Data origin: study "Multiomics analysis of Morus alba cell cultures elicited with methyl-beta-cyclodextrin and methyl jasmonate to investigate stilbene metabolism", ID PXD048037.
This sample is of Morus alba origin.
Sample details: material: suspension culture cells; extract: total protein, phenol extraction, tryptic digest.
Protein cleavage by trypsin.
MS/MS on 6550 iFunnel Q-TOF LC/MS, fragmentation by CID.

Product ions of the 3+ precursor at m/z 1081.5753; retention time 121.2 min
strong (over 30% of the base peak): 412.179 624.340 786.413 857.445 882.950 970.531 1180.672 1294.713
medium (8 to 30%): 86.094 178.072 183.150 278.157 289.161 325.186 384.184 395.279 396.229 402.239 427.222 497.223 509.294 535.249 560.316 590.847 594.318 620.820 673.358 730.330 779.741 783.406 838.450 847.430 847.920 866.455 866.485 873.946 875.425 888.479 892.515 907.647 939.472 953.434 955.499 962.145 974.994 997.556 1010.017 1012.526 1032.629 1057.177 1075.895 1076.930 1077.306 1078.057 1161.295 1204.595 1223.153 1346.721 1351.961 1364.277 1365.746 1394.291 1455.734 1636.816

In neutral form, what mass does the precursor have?
3241.704 Da; that is (m/z − 1.00728) times 3.

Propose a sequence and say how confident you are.
NPEALVLEAIHSAGYAGALANPLLAPESAINR [very strong]

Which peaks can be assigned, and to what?
86.094 is imm. L/I; 289.161 is y2; 325.186 is int NPL; 384.184 is a4; 402.239 is y3; 412.179 is b4; 560.316 is y5; 590.847 is y11 2+; 594.318 is b11 2+; 624.340 is b6; 673.358 is b13 2+; 783.406 is b15 2+; 786.413 is y7; 847.430 is b17 2+; 857.445 is y8; 866.455 is b8; 873.946 is b18-H2O 2+; 882.950 is b18 2+; 970.531 is y9; 974.994 is b20 2+; 1075.895 is parent-NH3 3+; 1180.672 is y11; 1294.713 is y12; 1365.746 is y13; 1636.816 is b16

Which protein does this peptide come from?
Complex III subunit II (a-MPP, Q948V5), residues 204 to 235 (shared; other genes: 1).